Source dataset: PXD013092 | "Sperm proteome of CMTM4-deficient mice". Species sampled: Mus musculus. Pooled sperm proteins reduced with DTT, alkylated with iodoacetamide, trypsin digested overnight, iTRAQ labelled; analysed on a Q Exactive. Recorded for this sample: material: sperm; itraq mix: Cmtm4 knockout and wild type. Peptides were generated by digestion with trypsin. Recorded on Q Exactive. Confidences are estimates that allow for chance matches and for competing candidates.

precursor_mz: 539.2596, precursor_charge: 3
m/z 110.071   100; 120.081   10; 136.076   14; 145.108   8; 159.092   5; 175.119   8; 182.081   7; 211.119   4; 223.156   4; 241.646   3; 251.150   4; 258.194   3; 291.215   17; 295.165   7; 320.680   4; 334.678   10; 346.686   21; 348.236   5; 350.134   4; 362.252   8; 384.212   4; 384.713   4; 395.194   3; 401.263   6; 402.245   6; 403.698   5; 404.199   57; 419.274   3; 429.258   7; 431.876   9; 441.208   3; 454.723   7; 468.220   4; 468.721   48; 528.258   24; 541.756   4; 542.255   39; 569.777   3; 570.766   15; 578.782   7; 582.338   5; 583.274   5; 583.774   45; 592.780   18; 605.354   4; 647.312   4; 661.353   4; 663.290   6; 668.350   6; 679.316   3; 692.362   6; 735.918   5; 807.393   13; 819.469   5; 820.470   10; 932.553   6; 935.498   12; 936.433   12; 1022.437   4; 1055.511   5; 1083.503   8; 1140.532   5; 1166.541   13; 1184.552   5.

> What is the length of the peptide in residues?
10 amino acid residues.

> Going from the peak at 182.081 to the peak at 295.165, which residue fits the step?
The gap amounts to 113.084; the matching residue is leucine or isoleucine (L/I) at residue mass 113.084.

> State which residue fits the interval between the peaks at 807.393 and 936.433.
Taking the difference yields 129.040, in agreement with glutamate (E), residue mass 129.043.

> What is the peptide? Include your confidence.
(itraq4)-C(cam)K(itraq4)DDEFTHLY
P(correct): 0.99

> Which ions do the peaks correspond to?
H immonium 110.071
F immonium 120.081
Y immonium 136.076
whole tag 145.108
y(1) 182.081
internal HL-28 223.156
internal HL 251.150
y(2) 295.165
b(3)^2+ 346.686
b(4)-18^2+ 395.194
b(4)^2+ 404.199
b(5)^2+ 468.721
b(6)^2+ 542.255
b(7)-18^2+ 583.774
b(7)^2+ 592.780
y(9)-18^2+ 647.312
b(3) 692.362
b(4) 807.393
b(5) 936.433
a(6) 1055.511
b(6) 1083.503
b(7)-18 1166.541
b(7) 1184.552

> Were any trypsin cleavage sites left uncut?
Yes; the enzyme missed 1, after K2.